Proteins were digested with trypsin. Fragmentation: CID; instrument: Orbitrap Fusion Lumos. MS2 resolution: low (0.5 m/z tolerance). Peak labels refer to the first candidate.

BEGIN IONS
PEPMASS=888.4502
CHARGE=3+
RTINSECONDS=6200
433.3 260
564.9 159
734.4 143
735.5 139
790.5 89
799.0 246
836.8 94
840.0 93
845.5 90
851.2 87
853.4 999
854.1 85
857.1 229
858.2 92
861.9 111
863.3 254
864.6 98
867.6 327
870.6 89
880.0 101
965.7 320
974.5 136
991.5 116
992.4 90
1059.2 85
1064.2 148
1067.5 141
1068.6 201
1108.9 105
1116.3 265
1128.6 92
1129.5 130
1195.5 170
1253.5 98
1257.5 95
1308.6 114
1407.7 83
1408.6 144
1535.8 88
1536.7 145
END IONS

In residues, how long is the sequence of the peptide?
It has 19 residues.

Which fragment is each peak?
433.3 -> y2 +GK[TMT6plex], 734.4 -> y4 +WD, 863.3 -> y5 +E, 991.5 -> y6 +Q, 1128.6 -> y7 +H, 564.9 -> y7^2+, 799.0 -> y12^2+, 1067.5 -> b7, 1195.5 -> b9 +GA, 1308.6 -> b10 +L, 1407.7 -> b11 +V, 1535.8 -> b12 +Q, 836.8 -> b13^2+ +H, 965.7 -> b15^2+ +QE, 1116.3 -> b17^2+ +WD, 974.5 -> y6-NH3, 992.4 -> y6 iso1

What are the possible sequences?
[TMT6plex]-TVC[Carbamidomethyl]NFTDGALVQHQEWDGK[TMT6plex] (0.99)

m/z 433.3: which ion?
m/z 433.3 is assigned as y2, that is, the last 2 residues (GK), charge 1+.

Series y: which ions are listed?
y2, y4, y5, y6, y7 and y12.

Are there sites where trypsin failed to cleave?
Zero missed sites.

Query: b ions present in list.
b7, b9, b10, b11, b12, b13, b15 and b17.